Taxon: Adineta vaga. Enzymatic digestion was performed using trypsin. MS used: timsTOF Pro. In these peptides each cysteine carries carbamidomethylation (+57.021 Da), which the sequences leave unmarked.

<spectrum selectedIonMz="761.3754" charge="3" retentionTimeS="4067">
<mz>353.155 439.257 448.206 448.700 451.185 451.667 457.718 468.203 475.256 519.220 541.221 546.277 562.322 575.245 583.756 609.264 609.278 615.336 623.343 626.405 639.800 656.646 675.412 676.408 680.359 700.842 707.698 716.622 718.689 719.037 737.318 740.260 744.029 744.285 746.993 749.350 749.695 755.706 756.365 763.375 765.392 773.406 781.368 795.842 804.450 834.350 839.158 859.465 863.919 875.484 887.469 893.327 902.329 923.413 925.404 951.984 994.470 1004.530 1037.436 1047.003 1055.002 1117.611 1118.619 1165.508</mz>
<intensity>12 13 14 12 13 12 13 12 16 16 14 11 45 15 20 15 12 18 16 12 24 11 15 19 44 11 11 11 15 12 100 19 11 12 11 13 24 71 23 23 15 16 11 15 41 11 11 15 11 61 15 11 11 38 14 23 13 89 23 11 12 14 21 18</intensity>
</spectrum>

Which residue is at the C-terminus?
R, arginine.

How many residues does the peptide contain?
Its length is 19 residues.

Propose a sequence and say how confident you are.
GADHENLWNQLEAEIHLHR
Match confidence: very strong, 99%

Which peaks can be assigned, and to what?
b(9)^2 519.220; y(4) 562.322; y(10)^2 623.343; b(11)^2 639.800; y(5) 675.412; y(11)^2 680.359; y(17)^3 718.689; b(7) 737.318; precursor-NH3^3 755.706; y(12)^2 773.406; b(14)-NH3^2 795.842; y(6) 804.450; y(7) 875.484; b(8) 923.413; y(8) 1004.530; b(9) 1037.436; y(9) 1117.611; b(10) 1165.508